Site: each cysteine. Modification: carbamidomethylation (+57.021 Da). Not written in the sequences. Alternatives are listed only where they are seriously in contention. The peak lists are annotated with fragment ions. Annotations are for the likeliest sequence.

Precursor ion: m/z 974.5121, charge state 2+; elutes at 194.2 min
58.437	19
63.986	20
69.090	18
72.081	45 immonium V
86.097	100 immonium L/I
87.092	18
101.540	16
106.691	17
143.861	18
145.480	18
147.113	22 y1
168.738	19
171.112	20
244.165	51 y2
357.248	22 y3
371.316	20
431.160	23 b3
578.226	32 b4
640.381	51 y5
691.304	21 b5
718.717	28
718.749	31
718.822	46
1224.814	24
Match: [+42.0106]-MEQFIYQNIVPWLPK
Estimated probability: 90%
Modifications: acetylation on the N-terminus
Calculated monoisotopic mass: 1946.9964 Da
Mass error: +6.8 ppm
Matched intensity: 53%
Backbone bonds with an ion: 7 of 14
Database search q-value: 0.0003
Source protein: Uncharacterized protein (CNAG_00967, J9VTX5)
Location: 1-15
Measured neutral mass: 1947.010 Da

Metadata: The sample under study is from Cryptococcus neoformans VNI. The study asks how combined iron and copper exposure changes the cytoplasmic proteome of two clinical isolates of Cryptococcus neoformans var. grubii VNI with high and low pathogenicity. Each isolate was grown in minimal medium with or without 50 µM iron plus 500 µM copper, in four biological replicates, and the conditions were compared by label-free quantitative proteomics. Experimental condition: strain: clinical isolate 2807 (VNI); material: cytoplasmic protein extract of yeast cells; medium: minimal medium. Protease: trypsin. Data acquired on Q Exactive HF.